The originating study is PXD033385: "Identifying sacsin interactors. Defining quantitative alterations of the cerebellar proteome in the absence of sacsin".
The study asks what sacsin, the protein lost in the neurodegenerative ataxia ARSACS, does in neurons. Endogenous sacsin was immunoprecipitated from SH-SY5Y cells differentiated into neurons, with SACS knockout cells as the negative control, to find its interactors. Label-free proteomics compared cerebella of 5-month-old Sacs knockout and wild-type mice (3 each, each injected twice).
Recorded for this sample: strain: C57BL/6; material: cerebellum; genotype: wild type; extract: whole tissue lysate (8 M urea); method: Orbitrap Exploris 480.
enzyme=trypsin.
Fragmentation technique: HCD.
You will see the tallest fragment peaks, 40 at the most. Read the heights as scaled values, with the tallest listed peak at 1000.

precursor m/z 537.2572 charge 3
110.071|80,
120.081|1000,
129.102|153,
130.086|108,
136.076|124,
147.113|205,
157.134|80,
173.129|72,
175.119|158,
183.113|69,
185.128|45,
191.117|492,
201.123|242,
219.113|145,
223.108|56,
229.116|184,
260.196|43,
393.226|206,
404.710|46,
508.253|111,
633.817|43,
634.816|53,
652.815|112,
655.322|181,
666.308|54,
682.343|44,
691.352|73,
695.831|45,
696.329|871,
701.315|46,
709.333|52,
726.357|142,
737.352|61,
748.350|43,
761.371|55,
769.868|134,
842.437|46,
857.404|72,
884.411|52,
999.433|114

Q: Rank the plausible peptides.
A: {"AFSYRQMAFDFAR": "99%"}

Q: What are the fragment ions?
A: y1 175.119 | y3 393.226 | y4 508.253 | y5 655.322 | y6 726.357 | y7 857.404 | y10(2+) 652.815 | y11(2+) 696.329 | y12(2+) 769.868 | b2 219.113 | b7 884.411 | y6-NH3 709.333 | a2 191.117 | imm F 120.081 | imm Y 136.076

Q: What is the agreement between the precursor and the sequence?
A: Computed m/z 537.2575, giving -0.6 ppm error.